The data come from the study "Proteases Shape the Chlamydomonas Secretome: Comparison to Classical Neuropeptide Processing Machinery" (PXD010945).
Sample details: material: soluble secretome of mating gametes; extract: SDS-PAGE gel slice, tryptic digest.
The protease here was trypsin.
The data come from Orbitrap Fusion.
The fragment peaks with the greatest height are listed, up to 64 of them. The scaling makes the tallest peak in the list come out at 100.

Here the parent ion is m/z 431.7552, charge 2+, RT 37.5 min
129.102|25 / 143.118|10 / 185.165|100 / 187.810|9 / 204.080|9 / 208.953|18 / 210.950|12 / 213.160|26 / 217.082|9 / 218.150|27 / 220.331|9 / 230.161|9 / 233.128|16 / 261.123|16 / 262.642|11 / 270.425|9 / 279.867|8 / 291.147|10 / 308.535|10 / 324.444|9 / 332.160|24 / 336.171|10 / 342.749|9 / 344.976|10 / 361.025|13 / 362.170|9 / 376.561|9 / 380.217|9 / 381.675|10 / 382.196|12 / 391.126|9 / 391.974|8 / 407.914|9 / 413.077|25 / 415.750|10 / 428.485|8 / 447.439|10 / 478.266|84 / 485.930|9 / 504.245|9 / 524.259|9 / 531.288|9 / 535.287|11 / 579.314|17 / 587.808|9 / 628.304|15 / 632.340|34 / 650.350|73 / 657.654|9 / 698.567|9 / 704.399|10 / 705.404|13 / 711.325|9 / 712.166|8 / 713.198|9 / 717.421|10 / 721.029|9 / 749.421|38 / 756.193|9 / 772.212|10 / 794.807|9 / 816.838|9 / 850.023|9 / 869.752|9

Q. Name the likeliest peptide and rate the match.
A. IVATPYAK, probability 99%

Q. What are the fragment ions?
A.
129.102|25 [y1-H2O] / 143.118|10 [?] / 185.165|100 [a2] / 187.810|9 [?] / 204.080|9 [?] / 208.953|18 [?] / 210.950|12 [?] / 213.160|26 [b2] / 217.082|9 [?] / 218.150|27 [y2] / 220.331|9 [?] / 230.161|9 [?] / 233.128|16 [?] / 261.123|16 [?] / 262.642|11 [?] / 270.425|9 [?] / 279.867|8 [?] / 291.147|10 [?] / 308.535|10 [?] / 324.444|9 [?] / 332.160|24 [internal PYA] / 336.171|10 [?] / 342.749|9 [?] / 344.976|10 [?] / 361.025|13 [?] / 362.170|9 [internal TPY] / 376.561|9 [?] / 380.217|9 [?] / 381.675|10 [?] / 382.196|12 [?] / 391.126|9 [?] / 391.974|8 [?] / 407.914|9 [?] / 413.077|25 [?] / 415.750|10 [?] / 428.485|8 [?] / 447.439|10 [?] / 478.266|84 [y4] / 485.930|9 [?] / 504.245|9 [?] / 524.259|9 [?] / 531.288|9 [?] / 535.287|11 [?] / 579.314|17 [y5] / 587.808|9 [?] / 628.304|15 [?] / 632.340|34 [y6-H2O] / 650.350|73 [y6] / 657.654|9 [?] / 698.567|9 [?] / 704.399|10 [?] / 705.404|13 [?] / 711.325|9 [?] / 712.166|8 [?] / 713.198|9 [?] / 717.421|10 [?] / 721.029|9 [?] / 749.421|38 [y7] / 756.193|9 [?] / 772.212|10 [?] / 794.807|9 [?] / 816.838|9 [?] / 850.023|9 [?] / 869.752|9 [?]

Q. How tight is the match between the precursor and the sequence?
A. Against the calculated m/z of 431.7553, the error is -0.2 ppm.

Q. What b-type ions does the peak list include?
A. b2.

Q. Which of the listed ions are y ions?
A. y2, y4, y5, y6 and y7.